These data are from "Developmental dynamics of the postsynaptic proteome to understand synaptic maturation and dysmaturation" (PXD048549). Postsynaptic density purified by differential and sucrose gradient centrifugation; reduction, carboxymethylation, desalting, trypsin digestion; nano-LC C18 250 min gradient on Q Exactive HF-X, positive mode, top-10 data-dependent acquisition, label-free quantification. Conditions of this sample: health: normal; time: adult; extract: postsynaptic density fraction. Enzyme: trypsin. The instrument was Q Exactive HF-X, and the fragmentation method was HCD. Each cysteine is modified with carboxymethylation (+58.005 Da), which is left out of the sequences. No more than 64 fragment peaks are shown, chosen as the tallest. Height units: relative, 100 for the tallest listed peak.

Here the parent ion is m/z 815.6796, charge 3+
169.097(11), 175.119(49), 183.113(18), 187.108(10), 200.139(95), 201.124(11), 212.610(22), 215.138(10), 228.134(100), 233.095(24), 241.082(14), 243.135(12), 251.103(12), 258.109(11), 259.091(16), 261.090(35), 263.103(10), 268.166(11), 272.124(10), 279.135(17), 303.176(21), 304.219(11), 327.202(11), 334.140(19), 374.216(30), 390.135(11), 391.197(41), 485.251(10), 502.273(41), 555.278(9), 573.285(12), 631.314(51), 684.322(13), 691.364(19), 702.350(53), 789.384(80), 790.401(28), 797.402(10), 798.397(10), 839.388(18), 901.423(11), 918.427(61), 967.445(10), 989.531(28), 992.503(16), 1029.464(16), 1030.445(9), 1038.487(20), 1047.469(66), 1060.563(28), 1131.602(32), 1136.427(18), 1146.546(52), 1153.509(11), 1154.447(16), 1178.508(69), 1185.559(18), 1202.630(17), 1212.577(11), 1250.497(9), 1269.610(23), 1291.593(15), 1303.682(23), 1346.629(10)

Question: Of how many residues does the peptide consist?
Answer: Residue count: 21.

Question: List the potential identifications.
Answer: NLYSCGDQNTLMEESAEQAQR - 99%

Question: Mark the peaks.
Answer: 175.12: y1; 303.18: y2; 374.22: y3; 502.27: y4; 631.31: y5; 702.35: y6; 789.38: y7; 918.43: y8; 1047.47: y9; 1178.51: y10; 1291.59: y11; 228.13: b2; 391.20: b3; 1154.45: b10; 485.25: y4-17; 1029.46: y9-18; 1030.45: y9-17; 1136.43: b10-18; 1250.50: b11-17; 200.14: a2; 215.14: internal TL; 233.10: internal ME-28; 241.08: internal EE-18; 251.10: internal YS; 258.11: internal EQ; 259.09: internal EE; 261.09: internal ME; 390.14: internal MEE